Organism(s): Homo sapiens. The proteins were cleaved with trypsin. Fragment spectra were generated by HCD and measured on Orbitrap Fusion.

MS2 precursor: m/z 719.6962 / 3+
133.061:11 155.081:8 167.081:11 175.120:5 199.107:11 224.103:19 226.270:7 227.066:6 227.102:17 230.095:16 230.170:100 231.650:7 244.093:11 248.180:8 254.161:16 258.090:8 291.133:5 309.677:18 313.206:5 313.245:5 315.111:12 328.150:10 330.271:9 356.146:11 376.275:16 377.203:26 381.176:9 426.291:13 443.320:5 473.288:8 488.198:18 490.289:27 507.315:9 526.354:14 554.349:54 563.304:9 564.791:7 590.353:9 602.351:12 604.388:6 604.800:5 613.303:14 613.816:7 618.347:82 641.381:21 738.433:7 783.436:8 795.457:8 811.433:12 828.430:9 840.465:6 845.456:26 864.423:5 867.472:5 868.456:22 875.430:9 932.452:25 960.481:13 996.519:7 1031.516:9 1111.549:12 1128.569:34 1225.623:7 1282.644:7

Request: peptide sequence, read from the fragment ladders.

Precursor neutral mass is 2156.067 Da (m/z 719.6962, charge state 3+).

Start at 19.018 (water plus a proton) and follow the y series from the C-terminus:
y1 133.061: +114.043 = N
y(n) 488.198: +355.137 = a gap that this step does not resolve
y(n) 845.456: +357.258 = K(+229.16)
y(n) 960.481: +115.025 = D
y(n) 1031.516: +71.035 = A
y(n) 1128.569: +97.053 = P
y(n) 1225.623: +97.054 = P
y(n) 1282.644: +57.021 = G
Between the last y ion and the whole peptide (MH+): 874.43 = a gap that this step does not resolve

We read the b series from the N-terminus, starting from a proton (1.007):
b1 377.203: +376.196 = M(+15.99) with the terminal +229.16
b2 490.289: +113.086 = L/I
b3 618.347: +128.058 = Q
b5 875.430: +257.083 = a gap, perhaps C(+57.02) + P, or E + Q
b6 932.452: +57.022 = G

Putting the steps together: [TMT6plex]-M[Oxidation]LQ<257.083>GPPADK[TMT6plex]<355.137>N. This is not a full sequence. L stands for leucine or isoleucine, which have the same mass.

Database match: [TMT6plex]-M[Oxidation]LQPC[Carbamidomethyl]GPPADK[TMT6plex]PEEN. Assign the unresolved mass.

257.083 = PC[Carbamidomethyl] (calculated 257.083)
355.137 = PEE (calculated 355.138)
Peptide mass: 2156.065 Da (calculated).

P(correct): 99%
Peak identities: 133.061 y1, 230.170 cleaved tag, 244.093 y2-H2O, 315.111 PC[Carbamidomethyl]G internal, 356.146 PEE internal, 377.203 b1, 381.176 PPAD internal, 426.291 b2-CH4SO, 488.198 y4, 490.289 b2, 554.349 b3-CH4SO, 564.791 y8²⁺, 590.353 a3, 604.800 y9-NH3²⁺, 618.347 b3, 641.381 PADK[TMT6plex] internal, 738.433 PPADK[TMT6plex] internal, 811.433 b5-CH4SO, 828.430 y5-NH3, 845.456 y5, 867.472 PADK[TMT6plex]PE internal, 868.456 b6-CH4SO, 875.430 b5, 932.452 b6, 960.481 y6, 1031.516 y7, 1111.549 y8-NH3, 1128.569 y8, 1225.623 y9, 1282.644 y10